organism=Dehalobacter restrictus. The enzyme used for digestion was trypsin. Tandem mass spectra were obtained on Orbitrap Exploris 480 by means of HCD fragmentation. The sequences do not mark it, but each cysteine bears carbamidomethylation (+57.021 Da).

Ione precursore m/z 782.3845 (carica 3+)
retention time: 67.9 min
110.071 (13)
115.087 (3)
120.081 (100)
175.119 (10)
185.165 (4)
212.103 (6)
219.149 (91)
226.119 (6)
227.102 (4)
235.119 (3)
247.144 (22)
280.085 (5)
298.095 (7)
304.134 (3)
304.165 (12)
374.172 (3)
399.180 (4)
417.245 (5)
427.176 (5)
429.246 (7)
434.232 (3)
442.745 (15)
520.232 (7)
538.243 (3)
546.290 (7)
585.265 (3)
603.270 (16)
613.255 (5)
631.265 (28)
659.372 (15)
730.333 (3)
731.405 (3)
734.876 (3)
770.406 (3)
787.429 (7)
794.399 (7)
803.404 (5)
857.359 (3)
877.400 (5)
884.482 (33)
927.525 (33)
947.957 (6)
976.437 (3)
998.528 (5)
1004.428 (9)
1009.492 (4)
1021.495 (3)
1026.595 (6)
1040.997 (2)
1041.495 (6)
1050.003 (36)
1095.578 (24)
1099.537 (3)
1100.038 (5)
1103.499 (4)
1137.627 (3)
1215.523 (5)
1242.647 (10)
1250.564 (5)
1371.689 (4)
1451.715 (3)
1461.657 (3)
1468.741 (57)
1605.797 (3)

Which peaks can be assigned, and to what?
ion	m/z
immonium F	120.081
a2	219.149
y12	1468.741
y18^2+	1050.003
y7	884.482
y9	1095.578
b2	247.144
y5	659.372
y7^2+	442.745
immonium H	110.071
b3	304.165
y10	1242.647
y1	175.119
y4	546.290
y6	787.429
y13-H2O^2+	794.399
y18-NH3^2+	1041.495
PQ internal	226.119
y16^2+	947.957
PN internal	212.103
y8	998.528
y13^2+	803.404
y19^2+ 13C	1100.038
GTMH internal	427.176
y3	417.245
b8	877.400
b11	1250.564
b10	1103.499
y11	1371.689
PE internal	227.102
b13	1461.657
y19^2+	1099.537
y13	1605.797
y12-NH3	1451.715
PEF internal	374.172
y7-NH3^2+	434.232
y12^2+	734.876
b18^2+	1021.495
PEFPN internal	585.265
HP internal	235.119
y6-NH3	770.406
y18-H2O^2+	1040.997

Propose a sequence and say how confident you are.
FVGFGTMHPEFPNPQLEIER
Conf.: near certain, 99%

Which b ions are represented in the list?
b2, b3, b8, b10, b11, b13 and b18.

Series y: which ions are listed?
y1, y3, y4, y5, y6, y7, y8, y9, y10, y11, y12, y13, y16, y18 and y19.

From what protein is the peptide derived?
Amidohydrolase family protein (GQ588_02675, A0A857DG61), residues 90 to 109.